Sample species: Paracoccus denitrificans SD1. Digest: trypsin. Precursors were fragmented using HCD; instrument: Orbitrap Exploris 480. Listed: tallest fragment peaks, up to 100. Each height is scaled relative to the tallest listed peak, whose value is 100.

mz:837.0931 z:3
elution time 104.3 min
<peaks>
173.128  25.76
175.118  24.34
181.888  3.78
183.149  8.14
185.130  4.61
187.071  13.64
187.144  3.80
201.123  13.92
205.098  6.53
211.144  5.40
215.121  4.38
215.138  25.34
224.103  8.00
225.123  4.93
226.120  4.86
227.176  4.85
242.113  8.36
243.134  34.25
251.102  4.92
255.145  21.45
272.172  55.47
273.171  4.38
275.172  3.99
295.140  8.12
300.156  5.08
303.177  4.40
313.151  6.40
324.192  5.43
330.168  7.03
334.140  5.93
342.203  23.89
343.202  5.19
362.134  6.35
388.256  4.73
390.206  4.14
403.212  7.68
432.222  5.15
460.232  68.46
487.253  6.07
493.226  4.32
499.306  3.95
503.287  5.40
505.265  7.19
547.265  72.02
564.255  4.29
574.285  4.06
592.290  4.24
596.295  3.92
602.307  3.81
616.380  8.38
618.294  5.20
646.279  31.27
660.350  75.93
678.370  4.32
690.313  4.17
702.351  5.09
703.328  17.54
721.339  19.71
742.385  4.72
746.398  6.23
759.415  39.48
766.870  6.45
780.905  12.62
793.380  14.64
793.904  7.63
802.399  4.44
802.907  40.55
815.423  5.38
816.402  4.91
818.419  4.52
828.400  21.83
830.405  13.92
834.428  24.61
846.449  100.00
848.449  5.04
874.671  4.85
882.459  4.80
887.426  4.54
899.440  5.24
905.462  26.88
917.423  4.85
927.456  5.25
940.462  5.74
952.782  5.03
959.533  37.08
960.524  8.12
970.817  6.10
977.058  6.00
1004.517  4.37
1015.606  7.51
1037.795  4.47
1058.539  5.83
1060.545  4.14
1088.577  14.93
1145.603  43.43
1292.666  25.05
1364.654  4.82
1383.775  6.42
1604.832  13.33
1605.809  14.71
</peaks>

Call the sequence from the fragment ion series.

The neutral mass is 2508.257 Da for the 3+ precursor at m/z 837.0931.

The y series is read from the C-terminus and starts from water plus a proton (19.018):
y1 175.118: +156.100 = R
y2 272.172: +97.054 = P
y3 403.212: +131.040 = M
y4 460.232: +57.020 = G
y5 547.265: +87.033 = S
y6 660.350: +113.085 = L/I
y7 759.415: +99.065 = V
y8 846.449: +87.034 = S
y9 959.533: +113.084 = L/I
y10 1088.577: +129.044 = E
y11 1145.603: +57.026 = G
y12 1292.666: +147.063 = F
Delta mass, final y ion to intact peptide (MH+): 1216.60 = a gap that this step does not resolve

Stepping through the b ions from the N-terminus, beginning from a proton (1.007):
b2 243.134: +242.127 = possibly E + L/I, or K + N
b3 342.203: +99.069 = V
b4 505.265: +163.062 = Y
b6 721.339: +216.074 = possibly C + L/I, or D + T, or E + S
b7 834.428: +113.089 = L/I
b8 905.462: +71.034 = A

Across the two ladders, b 905.462 to the complement of y 1292.666: 312.14 = a gap that this step does not resolve

These singly charged ions give only part of the sequence: (242.127 Da)VY(216.074 Da)LA(312.14 Da)FGELSVLSGMPR. L = Leu or Ile.

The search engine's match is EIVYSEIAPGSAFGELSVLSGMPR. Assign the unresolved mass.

242.127 Da is EI, whose residues add up to 242.127.
216.074 Da is SE, whose residues add up to 216.075.
312.14 Da is PGSA, whose residues add up to 312.143.
Peptide mass: 2508.257 Da (calculated).

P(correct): 0.99
Labelled peaks:
173.13 → internal LS-CO
175.12 → y1
185.13 → internal IA
187.07 → internal GE
201.12 → internal LS
205.10 → internal FG
215.14 → a2
224.10 → internal PGS-H2O
225.12 → b2-H2O
226.12 → internal APG
242.11 → internal PGS
243.13 → b2
251.10 → internal YS
255.15 → y2-NH3
272.17 → y2
300.16 → internal GEL
313.15 → internal APGS
324.19 → b3-H2O
330.17 → internal SEI
334.14 → internal FGE
342.20 → b3
403.21 → y3
460.23 → y4
487.25 → b4-H2O
493.23 → internal YSEI
505.27 → b4
547.27 → y5
574.29 → b5-H2O
660.35 → y6
703.33 → b6-H2O
721.34 → b6
742.39 → y7-NH3
759.42 → y7
793.90 → y16-H2O++
802.91 → y16++
834.43 → b7
846.45 → y8
905.46 → b8
959.53 → y9
1088.58 → y10
1145.60 → y11
1292.67 → y12